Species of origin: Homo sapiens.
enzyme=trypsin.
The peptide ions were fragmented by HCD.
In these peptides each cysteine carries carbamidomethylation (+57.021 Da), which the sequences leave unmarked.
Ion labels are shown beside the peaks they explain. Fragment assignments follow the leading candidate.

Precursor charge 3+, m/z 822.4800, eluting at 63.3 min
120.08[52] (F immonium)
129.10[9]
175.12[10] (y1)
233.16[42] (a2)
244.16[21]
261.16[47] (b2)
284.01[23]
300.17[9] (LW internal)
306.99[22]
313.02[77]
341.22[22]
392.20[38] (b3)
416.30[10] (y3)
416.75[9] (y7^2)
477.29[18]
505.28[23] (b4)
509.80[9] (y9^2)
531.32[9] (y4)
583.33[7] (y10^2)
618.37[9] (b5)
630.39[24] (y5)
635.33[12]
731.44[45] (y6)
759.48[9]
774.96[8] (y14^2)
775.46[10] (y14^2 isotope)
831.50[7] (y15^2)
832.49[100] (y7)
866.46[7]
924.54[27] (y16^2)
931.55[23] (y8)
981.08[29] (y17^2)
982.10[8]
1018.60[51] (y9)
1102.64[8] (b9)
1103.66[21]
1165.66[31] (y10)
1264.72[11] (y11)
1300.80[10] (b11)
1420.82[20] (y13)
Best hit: LFMILWLKGVVFSVTTVDLKR - 90%
Chemical formula: C119H193N27O27S
Monoisotopic mass: 2464.4280 Da
Precursor error: -4.0 ppm
Backbone bonds with an ion: 18 of 20
From protein: Chloride intracellular channel protein 4 (CLIC4, Q9Y696)
Location: 41-61
Residues the ladder does not order: L1-F2, L19-K20